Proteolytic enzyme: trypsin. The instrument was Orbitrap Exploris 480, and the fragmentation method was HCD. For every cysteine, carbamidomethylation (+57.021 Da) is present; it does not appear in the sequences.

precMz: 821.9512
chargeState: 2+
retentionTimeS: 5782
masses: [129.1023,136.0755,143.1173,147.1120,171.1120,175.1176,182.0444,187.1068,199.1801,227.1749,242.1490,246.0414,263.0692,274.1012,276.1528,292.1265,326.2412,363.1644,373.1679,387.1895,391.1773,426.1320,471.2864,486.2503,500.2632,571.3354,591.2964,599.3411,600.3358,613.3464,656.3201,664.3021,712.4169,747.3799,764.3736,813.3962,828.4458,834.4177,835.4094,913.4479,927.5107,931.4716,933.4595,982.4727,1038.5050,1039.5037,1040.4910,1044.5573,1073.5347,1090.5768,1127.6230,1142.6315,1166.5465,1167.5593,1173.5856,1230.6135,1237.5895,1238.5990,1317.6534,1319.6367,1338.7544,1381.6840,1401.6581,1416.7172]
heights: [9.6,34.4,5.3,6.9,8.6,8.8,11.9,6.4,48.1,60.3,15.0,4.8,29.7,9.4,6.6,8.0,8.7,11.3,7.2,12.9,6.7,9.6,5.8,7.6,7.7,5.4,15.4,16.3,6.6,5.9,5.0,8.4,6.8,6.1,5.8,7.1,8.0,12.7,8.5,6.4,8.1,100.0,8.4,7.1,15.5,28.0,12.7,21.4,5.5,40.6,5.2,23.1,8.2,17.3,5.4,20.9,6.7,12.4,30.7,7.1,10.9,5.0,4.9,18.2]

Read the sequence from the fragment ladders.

Neutral precursor mass: 1641.888 Da, from m/z 821.9512 at charge 2+.

y series from the C-terminal end, starting value H2O + H+ (19.018):
y1 147.1120: +128.0942 = K
y2 276.1528: +129.0408 = E
y3 391.1773: +115.0245 = D
y5 591.2964: +200.1191 = possibly L/I + S, or T + V (order not shown)
y 747.3799: +156.0835 = possibly R, or G + V (order not shown)
y 834.4177: +87.0378 = S
y 931.4716: +97.0539 = P
y 1044.5573: +113.0857 = L/I
y 1173.5856: +129.0283 = E
y 1230.6135: +57.0279 = G
y 1317.6534: +87.0399 = S
y 1416.7172: +99.0638 = V
Taking the last y ion from MH+ leaves 226.18 = a mass that would fit L/I + L/I

Series: b; read from: N-terminus; start: a proton (1.007):
b2 227.1749: +226.1676 = a mass that would fit L/I + L/I
b3 326.2412: +99.0663 = V
b 599.3411: +273.0999 = possibly C(+57.02) + L/I, or S + W (order not shown)
b 712.4169: +113.0758 = L/I

What the steps support is [gap 226.1676]VSGELPS[gap 156.0835][gap 200.1191]DEK; they leave the rest open. Read L as L or I.

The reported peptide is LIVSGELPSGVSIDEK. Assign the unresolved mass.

226.1676 Da is LI, whose residues add up to 226.168.
156.0835 Da is GV, whose residues add up to 156.090.
200.1191 Da is SI, whose residues add up to 200.116.
The peptide's calculated mass is 1641.883 Da.

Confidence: 0.99
Identified fragments:
| m/z | ion |
|---|---|
| 147.1120 | y1 |
| 276.1528 | y2 |
| 391.1773 | y3 |
| 591.2964 | y5 |
| 747.3799 | y7 |
| 834.4177 | y8 |
| 931.4716 | y9 |
| 1044.5573 | y10 |
| 1173.5856 | y11 |
| 1230.6135 | y12 |
| 1317.6534 | y13 |
| 1416.7172 | y14 |
| 227.1749 | b2 |
| 326.2412 | b3 |
| 599.3411 | b6 |
| 712.4169 | b7 |
| 129.1023 | y1-18 |
| 373.1679 | y3-18 |
| 486.2503 | y4-18 |
| 913.4479 | y9-18 |
| 199.1801 | a2 |
| 187.1068 | int. VS |
| 274.1012 | int. SGE |
Likely also present: IGAYAQGFAVMAEASR, charge 2, m/z 821.41; its peaks: b2 171.1120, y1 175.1176, b3 242.1490, y6 664.3021, y10 1038.5050, y12 1237.5895